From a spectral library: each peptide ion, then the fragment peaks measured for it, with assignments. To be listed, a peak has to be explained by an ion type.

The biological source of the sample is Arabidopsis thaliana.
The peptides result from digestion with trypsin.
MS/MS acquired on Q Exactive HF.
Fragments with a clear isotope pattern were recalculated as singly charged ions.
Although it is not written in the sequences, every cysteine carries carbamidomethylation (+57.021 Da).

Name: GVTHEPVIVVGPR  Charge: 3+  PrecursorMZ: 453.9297
```text
(110.0715,6) <H immonium>
(129.1022,14) <a2>
(157.0971,3) <b2>
(171.1489,10) <int VV-CO>
(173.1282,7) <int VT-CO>
(175.1187,16) <y1>
(185.1645,12) <int VI-CO>
(199.1454,4) <int VV>
(201.1228,4) <int VT>
(213.1600,6) <int VI>
(214.6340,3) <y4^2>
(239.1145,5) <int TH>
(255.1451,6) <y2-NH3>
(264.1684,3) <y5^2>
(272.1720,6) <y2>
(311.1520,3) <b6^2>
(312.1658,11) <y3-NH3>
(329.1928,65) <y3>
(368.1554,8) <int THE>
(395.2026,6) <b4>
(411.2347,5) <y4-NH3>
(428.2612,100) <y4>
(496.2501,5) <a5>
(524.2463,39) <b5>
(527.3299,70) <y5>
(621.2982,14) <b6>
(640.4134,22) <y6>
(692.3724,28) <a7>
(720.3679,61) <b7>
(805.4555,10) <a8>
(833.4520,42) <b8>
(932.5165,10) <b9>
```
Match confidence: 99%